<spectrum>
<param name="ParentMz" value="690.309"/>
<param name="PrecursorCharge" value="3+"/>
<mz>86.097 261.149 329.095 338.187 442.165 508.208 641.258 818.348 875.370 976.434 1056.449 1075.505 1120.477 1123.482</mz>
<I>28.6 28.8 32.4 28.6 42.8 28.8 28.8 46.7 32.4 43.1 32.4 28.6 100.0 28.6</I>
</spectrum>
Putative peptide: QGC(+57.02)IETFISGTGFAM(+15.99)DYR - 90%
Modifications: carbamidomethylation on C3 and oxidation on M15
Monoisotopic mass: 2067.9030 Da
Matched intensity: 64%
Backbone bonds with an ion: 5 of 17
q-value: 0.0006
Taxon: Escherichia coli
Measured neutral mass: 2067.905 Da
Order not shown by the fragments: Q1-I8, S9-G10, F13-D16, Y17-R18
Labelled peaks: 1120.477 y10, 818.348 y6, 976.434 y8, 329.095 b3-NH3, 875.370 y7, 86.097 Imm-L/I, 338.187 y2, 1075.505 b10-H2O

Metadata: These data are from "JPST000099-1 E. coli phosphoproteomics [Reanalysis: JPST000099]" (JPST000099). Taxon: Escherichia coli. The proteins underwent trypsin digestion. Data acquired on TripleTOF 5600.